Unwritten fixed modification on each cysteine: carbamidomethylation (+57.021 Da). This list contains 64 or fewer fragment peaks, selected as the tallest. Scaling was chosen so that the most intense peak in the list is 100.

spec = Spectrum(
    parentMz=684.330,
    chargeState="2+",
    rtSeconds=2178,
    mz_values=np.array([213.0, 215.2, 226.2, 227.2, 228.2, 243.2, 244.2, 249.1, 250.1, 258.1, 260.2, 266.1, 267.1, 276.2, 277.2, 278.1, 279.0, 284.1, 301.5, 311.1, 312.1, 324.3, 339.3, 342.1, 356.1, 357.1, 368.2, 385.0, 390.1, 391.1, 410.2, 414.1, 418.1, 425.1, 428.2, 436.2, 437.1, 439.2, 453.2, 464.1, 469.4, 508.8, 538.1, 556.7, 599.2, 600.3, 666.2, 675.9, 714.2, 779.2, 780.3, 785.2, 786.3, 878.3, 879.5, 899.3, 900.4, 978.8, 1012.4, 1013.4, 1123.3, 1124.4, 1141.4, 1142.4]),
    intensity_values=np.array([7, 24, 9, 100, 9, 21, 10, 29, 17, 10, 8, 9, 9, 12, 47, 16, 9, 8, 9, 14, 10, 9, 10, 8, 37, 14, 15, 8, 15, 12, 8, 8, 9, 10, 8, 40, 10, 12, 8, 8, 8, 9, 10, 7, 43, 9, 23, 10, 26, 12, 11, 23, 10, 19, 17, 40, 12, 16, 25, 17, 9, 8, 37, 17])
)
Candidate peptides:
1. LLELNADYCEK (prob. 99%)
Modifications: only the fixed ones | Chemical formula: C59H94N14O21S | Theoretical neutral mass: 1366.6439 Da | Matched intensity: 45% | Organism: Bacillus subtilis | Residues whose order the peaks leave open: E10-K11
Explained peaks:
b2: 227.2
y2-18: 258.1
y2: 276.2
b3: 356.1
y3-18: 418.1
y3: 436.2
y3 M+1: 437.1
y4: 599.2
y4 M+1: 600.3
y5: 714.2
y6: 785.2
y6 M+1: 786.3
y7: 899.3
y7 M+1: 900.4
y8: 1012.4
y8 M+1: 1013.4
y9: 1141.4
y9 M+1: 1142.4

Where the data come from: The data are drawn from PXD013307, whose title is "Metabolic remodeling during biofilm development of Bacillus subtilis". Taxonomy: Bacillus subtilis subsp. subtilis NCIB 3610 = ATCC 6051 = DSM 10. Experimental condition: strain: NCIB 3610; material: pellicle biofilm cells; time: 28 h. The protease used was trypsin. How were the ions fragmented? By HCD. Fragments were measured at unit resolution, so match them within 0.5 m/z.